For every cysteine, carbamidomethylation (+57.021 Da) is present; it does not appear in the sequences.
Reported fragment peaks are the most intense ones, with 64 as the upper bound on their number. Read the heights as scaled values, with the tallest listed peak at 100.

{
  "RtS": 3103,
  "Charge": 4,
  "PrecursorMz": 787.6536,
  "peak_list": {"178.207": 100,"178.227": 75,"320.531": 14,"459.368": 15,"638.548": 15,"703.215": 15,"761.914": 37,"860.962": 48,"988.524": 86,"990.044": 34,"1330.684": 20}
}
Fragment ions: 761.91 -> y_14^2+, 860.96 -> y_16^2+, 988.52 -> y_19^2+
Best candidate: STAQQELDGK(gg)PASPTPVIVASHTANKEEK
Conf.: possible, 60%

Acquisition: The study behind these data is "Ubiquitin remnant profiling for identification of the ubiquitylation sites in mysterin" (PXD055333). Sample species: Homo sapiens. Conditions of this sample: strain: HEK293T; material: cells; genotype: mysterin RING finger mutant (H4014N) overexpression; extract: K-ε-GG ubiquitin remnant peptide enrichment. Protease for the digest: trypsin. Instrument and fragmentation method: Orbitrap Fusion Lumos, HCD.